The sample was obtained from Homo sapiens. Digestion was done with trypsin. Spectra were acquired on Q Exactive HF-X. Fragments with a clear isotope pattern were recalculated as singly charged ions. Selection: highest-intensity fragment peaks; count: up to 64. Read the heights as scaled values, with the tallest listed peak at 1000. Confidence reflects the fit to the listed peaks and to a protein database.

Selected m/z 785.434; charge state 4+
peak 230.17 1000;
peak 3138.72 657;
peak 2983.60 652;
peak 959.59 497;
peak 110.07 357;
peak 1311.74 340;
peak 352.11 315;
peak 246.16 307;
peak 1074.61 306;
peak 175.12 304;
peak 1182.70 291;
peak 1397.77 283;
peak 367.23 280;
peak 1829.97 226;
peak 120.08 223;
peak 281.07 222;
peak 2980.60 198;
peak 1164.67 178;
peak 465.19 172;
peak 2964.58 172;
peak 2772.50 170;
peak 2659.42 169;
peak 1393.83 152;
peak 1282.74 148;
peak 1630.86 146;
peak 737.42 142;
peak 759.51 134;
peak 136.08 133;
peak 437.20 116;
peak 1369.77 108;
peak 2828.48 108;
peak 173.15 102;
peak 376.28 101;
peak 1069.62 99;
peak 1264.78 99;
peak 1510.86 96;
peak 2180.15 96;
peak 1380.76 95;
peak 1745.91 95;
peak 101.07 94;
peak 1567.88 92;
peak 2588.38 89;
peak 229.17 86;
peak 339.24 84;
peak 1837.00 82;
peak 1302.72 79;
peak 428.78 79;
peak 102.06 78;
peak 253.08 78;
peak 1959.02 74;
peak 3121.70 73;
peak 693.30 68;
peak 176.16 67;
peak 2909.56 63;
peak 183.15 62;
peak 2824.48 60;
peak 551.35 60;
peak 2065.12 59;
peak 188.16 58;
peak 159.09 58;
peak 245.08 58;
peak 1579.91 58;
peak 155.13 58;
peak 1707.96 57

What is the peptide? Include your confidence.
[TMT6plex]-HLAGEVAK[TMT6plex]EWQELDDAEK[TMT6plex]VQR, high, 99%

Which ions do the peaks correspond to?
whole tag: 230.17
parent: 3138.72
y6: 959.59
H immonium: 110.07
y7: 1074.61
y1: 175.12
b1: 367.23
y20: 2772.50
y19: 2659.42
b9: 1393.83
b5: 737.42
y4: 759.51
b8: 1264.78
b15: 2180.15
y12: 1745.91
Q immonium: 101.07
y18: 2588.38
a1: 339.24
b12: 1837.00
y9: 1302.72
E immonium: 102.06
b3: 551.35
b14: 2065.12
W immonium: 159.09
b10: 1579.91
b11: 1707.96